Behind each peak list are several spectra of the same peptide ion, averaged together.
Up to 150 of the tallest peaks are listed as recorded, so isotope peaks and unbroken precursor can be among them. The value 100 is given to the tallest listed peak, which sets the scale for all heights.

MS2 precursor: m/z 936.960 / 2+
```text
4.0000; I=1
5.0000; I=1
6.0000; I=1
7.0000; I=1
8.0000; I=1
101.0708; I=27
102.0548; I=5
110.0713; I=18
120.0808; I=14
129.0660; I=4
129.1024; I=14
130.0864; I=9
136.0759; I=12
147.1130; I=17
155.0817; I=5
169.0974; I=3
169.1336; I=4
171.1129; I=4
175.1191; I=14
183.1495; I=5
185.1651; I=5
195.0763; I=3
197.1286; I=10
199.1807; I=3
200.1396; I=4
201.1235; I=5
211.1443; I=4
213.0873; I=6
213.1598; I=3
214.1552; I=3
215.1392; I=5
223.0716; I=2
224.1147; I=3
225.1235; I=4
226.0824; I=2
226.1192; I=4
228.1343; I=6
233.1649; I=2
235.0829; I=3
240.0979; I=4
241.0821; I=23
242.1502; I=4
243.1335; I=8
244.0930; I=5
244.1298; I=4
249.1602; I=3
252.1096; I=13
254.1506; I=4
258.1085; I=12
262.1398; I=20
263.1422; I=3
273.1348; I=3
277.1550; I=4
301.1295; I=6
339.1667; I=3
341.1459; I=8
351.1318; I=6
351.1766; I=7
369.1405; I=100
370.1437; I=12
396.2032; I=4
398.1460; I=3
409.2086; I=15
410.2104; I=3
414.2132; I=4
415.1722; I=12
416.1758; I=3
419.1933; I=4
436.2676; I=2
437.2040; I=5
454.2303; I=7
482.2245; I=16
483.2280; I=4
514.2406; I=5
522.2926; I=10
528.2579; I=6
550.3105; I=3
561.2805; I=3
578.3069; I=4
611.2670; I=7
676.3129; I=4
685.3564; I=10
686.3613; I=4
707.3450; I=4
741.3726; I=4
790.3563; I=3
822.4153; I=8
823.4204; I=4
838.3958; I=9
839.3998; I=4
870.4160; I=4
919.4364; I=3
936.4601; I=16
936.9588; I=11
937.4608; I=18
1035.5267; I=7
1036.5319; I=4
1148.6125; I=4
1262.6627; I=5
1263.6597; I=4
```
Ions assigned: Q immonium 101.0708, E immonium 102.0548, H immonium 110.0713, F immonium 120.0808, y1-H2O 129.1024, y1-NH3 130.0864, Y immonium 136.0759, y1 147.1130, internal LV-CO 185.1651, internal NL-CO 200.1396, a2 213.0873, internal LV 213.1598, internal QL-CO 214.1552, internal LE-CO 215.1392, b2-H2O 223.0716, internal NH-CO 224.1147, internal LE-H2O 225.1235, internal EN-H2O 226.0824, internal NL 228.1343, internal EQ-H2O 240.0979, b2 241.0821, internal QL 242.1502, internal LE 243.1335, internal EN 244.0930, y2-H2O 244.1298, internal YL-CO 249.1602, internal NH 252.1096, internal EQ 258.1085, y2 262.1398, y2 13C 263.1422, internal HY-CO 273.1348, internal YL 277.1550, internal HY 301.1295, a3 341.1459, b3-H2O 351.1318, internal VNH 351.1766, b3 369.1405, b3 13C 370.1437, y3 409.2086, y3 13C 410.2104, internal HYL 414.2132, internal NHY 415.1722, internal NHY 13C 416.1758, a4 454.2303, b4 482.2245, b4 13C 483.2280, internal VNHY 514.2406, y4 522.2926, internal NHYL 528.2579, internal HYLF 561.2805, b5 611.2670, b11 2+ 676.3129, y5 685.3564, y5 13C 686.3613, y6 822.4153, y6 13C 823.4204, b7 838.3958, b7 13C 839.3998, p 2+ 936.9588, p 2+ 13C 937.4608, y8 1035.5267, y8 13C 1036.5319, y9 1148.6125, y10 1262.6627, y10 13C 1263.6597
Sequence: Q[-17.0265]EQLENLVNHYLFDK - almost certain
Modified residues: cyclisation to pyroglutamate on Q1
Theoretical neutral mass: 1871.9054 Da
Explained intensity: 81%
Backbone bonds with an ion: 12 of 14
Source protein: Xylose isomerase (xylA, P00944)
Species: Escherichia coli
Order not fixed by the main ion series: Q1-E2, V8-N9

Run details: This sample is of Escherichia coli origin. Fragmentation technique: HCD.